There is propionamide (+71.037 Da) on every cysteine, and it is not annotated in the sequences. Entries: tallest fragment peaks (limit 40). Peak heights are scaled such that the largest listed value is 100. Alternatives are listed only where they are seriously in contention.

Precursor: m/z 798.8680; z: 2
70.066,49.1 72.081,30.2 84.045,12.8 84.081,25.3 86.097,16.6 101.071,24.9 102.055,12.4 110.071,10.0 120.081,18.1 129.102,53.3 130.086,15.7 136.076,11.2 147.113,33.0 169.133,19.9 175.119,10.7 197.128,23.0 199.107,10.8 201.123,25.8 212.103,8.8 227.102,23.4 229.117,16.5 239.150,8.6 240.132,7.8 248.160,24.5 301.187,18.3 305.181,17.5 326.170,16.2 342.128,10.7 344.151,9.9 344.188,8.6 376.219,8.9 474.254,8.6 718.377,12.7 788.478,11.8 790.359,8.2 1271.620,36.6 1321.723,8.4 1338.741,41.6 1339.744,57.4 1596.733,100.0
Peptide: RLDECEEAFQGTK - high
Modified residues: only the fixed ones | Precursor mass error: -2.2 ppm | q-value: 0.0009 | Protein's organism: Homo sapiens | Measured neutral mass: 1595.721 Da | Stretches of unproven order: R1-E7, A8-Q10
Ion assignments:
70.066,49.1[unassigned] 72.081,30.2[unassigned] 84.045,12.8[imm(E-H2O)] 84.081,25.3[imm(K-NH3)] 86.097,16.6[imm(L/I)] 101.071,24.9[imm(Q)] 102.055,12.4[imm(E)] 110.071,10.0[unassigned] 120.081,18.1[imm(F)] 129.102,53.3[y1-H2O] 130.086,15.7[y1-NH3] 136.076,11.2[unassigned] 147.113,33.0[y1] 169.133,19.9[unassigned] 175.119,10.7[unassigned] 197.128,23.0[unassigned] 199.107,10.8[unassigned] 201.123,25.8[unassigned] 212.103,8.8[unassigned] 227.102,23.4[unassigned] 229.117,16.5[unassigned] 239.150,8.6[unassigned] 240.132,7.8[unassigned] 248.160,24.5[y2] 301.187,18.3[unassigned] 305.181,17.5[y3] 326.170,16.2[y6++] 342.128,10.7[unassigned] 344.151,9.9[unassigned] 344.188,8.6[unassigned] 376.219,8.9[unassigned] 474.254,8.6[unassigned] 718.377,12.7[unassigned] 788.478,11.8[unassigned] 790.359,8.2[p-NH3++] 1271.620,36.6[unassigned] 1321.723,8.4[unassigned] 1338.741,41.6[unassigned] 1339.744,57.4[unassigned] 1596.733,100.0[p]

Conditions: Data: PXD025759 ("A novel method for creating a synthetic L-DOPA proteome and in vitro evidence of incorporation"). Sample: Homo sapiens. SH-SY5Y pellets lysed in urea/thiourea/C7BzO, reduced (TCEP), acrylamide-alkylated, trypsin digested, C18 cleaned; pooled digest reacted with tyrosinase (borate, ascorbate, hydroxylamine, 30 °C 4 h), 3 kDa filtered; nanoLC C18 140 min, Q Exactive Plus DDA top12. Sample details: strain: SH-SY5Y; material: cell lysate tryptic digest (pooled, untreated cells); treatment: none (unconverted control digest); dose: none. Protease used: trypsin.